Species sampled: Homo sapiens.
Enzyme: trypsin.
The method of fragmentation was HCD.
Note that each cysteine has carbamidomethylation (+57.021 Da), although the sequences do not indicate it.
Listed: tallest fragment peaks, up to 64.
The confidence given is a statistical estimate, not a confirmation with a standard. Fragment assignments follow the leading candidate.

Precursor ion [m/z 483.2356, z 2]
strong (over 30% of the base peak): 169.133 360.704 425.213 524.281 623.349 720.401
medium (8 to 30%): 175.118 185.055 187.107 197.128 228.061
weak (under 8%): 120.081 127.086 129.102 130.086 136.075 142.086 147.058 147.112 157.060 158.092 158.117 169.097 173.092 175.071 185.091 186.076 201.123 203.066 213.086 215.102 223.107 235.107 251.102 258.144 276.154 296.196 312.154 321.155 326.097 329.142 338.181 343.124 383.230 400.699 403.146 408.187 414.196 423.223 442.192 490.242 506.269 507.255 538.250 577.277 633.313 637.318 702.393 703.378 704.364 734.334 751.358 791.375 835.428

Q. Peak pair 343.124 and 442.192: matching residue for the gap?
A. Here the gap is 99.068, a match for valine (V) with its residue mass of 99.068.

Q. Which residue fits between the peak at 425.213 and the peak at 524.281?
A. Subtraction gives 99.068, which matches the residue mass of valine (V) (99.068).

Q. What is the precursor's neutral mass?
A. Neutral mass: 964.457 Da; formula: (m/z − 1.00728) × 2.

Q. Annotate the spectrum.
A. 175.118 y1; 338.181 y2; 425.213 y3; 524.281 y4; 623.349 y5; 720.401 y6; 360.704 y6++; 835.428 y7; 343.124 b3; 442.192 b4; 158.092 y1-NH3; 321.155 y2-NH3; 408.187 y3-NH3; 506.269 y4-H2O; 507.255 y4-NH3; 702.393 y6-H2O; 703.378 y6-NH3; 228.061 b2-H2O; 414.196 a4; 169.097 internal VS-H2O; 169.133 internal PV-CO; 185.091 internal DP-CO; 187.107 internal VS; 197.128 internal PV; 213.086 internal DP; 223.107 internal SY-CO; 251.102 internal SY; 296.196 internal PVV; 312.154 internal DPV; 383.230 internal PVVS; 136.075 Imm-Y

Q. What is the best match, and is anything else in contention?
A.
  (carb)-SDPVVSYR - almost certain, 99%